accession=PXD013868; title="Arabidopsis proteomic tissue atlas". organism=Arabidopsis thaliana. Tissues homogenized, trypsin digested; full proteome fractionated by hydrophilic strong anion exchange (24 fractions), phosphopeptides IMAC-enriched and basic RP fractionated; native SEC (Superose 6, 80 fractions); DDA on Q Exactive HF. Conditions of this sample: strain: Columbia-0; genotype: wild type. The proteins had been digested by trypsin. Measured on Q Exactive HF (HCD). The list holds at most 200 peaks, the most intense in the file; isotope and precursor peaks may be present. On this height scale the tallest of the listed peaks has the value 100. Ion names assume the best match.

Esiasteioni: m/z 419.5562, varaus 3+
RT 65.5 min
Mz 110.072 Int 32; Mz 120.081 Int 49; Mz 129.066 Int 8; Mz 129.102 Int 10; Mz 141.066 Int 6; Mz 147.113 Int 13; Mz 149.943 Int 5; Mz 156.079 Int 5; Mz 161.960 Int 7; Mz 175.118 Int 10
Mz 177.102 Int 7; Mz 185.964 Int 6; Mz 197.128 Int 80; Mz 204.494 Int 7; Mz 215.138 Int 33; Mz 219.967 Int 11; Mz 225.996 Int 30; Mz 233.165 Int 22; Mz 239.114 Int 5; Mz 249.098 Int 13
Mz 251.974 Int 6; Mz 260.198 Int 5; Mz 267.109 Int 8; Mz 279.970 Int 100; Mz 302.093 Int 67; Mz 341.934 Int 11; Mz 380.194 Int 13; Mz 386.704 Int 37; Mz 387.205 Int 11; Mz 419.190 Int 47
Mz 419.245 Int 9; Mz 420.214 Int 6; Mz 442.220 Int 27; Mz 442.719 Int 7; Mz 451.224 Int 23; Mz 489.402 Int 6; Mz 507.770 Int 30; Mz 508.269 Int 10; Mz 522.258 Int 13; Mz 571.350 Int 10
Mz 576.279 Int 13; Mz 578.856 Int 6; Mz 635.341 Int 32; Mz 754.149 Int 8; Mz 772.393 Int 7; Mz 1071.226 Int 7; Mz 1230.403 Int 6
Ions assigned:
ion	m/z
y1	147.113
y2	260.198
y4	522.258
y5	635.341
y6	772.393
y6++	386.704
y7++	451.224
y8++	507.770
y1-H2O	129.102
y7-H2O++	442.220
a2	215.138
int LEH	380.194
imm(H)	110.072
y6++ 13C	387.205
y7-H2O++ 13C	442.719
y8++ 13C	508.269
Plausible peptides:
1. ELLEHIDM(ox)LK, probability 0.99
Modified residues: oxidation on M8
Chemical formula: C55H93N13O18S
Monoisotopic mass: 1255.6482 Da
Explained intensity: 34%
Precursor neutral mass: 1255.647 Da
Order not shown by the fragments: E1-L2, D7-M8